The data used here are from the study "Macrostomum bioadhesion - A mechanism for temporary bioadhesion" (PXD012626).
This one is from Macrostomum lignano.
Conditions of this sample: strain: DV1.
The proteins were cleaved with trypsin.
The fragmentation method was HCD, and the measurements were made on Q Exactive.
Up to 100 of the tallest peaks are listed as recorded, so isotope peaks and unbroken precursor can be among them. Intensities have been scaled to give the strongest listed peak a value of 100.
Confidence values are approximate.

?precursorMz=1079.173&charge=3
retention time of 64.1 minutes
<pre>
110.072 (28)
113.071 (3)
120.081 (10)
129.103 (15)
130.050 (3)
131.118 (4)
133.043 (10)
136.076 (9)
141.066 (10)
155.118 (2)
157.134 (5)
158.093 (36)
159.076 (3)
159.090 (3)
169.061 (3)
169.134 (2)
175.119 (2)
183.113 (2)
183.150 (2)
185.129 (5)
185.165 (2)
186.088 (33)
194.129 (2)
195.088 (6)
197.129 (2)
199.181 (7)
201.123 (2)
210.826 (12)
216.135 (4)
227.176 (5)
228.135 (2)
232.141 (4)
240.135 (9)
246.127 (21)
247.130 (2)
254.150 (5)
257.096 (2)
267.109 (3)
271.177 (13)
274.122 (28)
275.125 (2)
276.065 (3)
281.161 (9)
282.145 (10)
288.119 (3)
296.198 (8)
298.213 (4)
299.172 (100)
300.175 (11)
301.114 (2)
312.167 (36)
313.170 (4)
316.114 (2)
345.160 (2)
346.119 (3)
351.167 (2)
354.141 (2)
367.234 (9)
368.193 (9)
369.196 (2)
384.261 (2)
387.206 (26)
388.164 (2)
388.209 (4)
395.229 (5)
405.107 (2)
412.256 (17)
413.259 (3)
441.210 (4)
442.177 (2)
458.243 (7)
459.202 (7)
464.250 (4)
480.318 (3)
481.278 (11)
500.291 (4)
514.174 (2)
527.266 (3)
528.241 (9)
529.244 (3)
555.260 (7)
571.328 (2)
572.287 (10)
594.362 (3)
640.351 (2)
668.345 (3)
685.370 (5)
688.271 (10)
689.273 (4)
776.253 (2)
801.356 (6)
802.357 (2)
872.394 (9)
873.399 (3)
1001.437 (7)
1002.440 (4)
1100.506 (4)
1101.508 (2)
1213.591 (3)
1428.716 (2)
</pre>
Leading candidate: NALLC[Carbamidomethyl]ILANDC[Carbamidomethyl]DEAAYSKLVEALC[Carbamidomethyl]SEHGV [0.99]
Chemical formula: C136H219N37O48S3; Monoisotopic mass: 3234.4995 Da; Matched intensity: 76%; Cleavages seen: 15 of 28; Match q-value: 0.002
Peak identities: 299.172 b3, 158.093 a2, 312.167 y3, 186.088 b2, 110.072 imm H, 274.122 internal LC[Carbamidomethyl], 387.206 internal LLC[Carbamidomethyl], 246.127 internal LC[Carbamidomethyl]-CO, 412.256 b4, 271.177 a3, 300.175 b3 iso1, 282.145 b3-NH3, 688.271 y6, 133.043 imm C(cam), 572.287 b5, 528.241 y5, 872.394 y8, 136.076 imm Y, 281.161 b3-H2O, 199.181 internal LL-CO, 458.243 internal ALLC[Carbamidomethyl], 1001.437 y9, 555.260 b5-NH3, 195.088 internal HG, 801.356 y7, 685.370 b6, 395.229 b4-NH3, 185.129 internal AL, 227.176 internal LL, 157.134 internal AL-CO, 216.135 internal SK, 1002.440 y9 iso1, 441.210 y4, 500.291 internal LLC[Carbamidomethyl]I, 298.213 internal ALL, 1100.506 y10, 313.170 y3 iso1, 388.209 internal LLC[Carbamidomethyl] iso1, 689.273 y6 iso1, 267.109 internal EH, 169.061 b2-NH3, 668.345 b6-NH3, 413.259 b4 iso1, 1213.591 y11, 276.065 internal DC[Carbamidomethyl], 873.399 y8 iso1, 529.244 y5 iso1, 247.130 internal LC[Carbamidomethyl]-CO iso1, 354.141 internal SEH, 1428.716 y13, 405.107 internal C[Carbamidomethyl]DE, 316.114 internal DEA, 1101.508 y10 iso1, 275.125 internal LC[Carbamidomethyl] iso1, 802.357 y7 iso1, 301.114 internal AND, 345.160 internal ALC[Carbamidomethyl], 384.261 a4, 514.174 internal C[Carbamidomethyl]SEH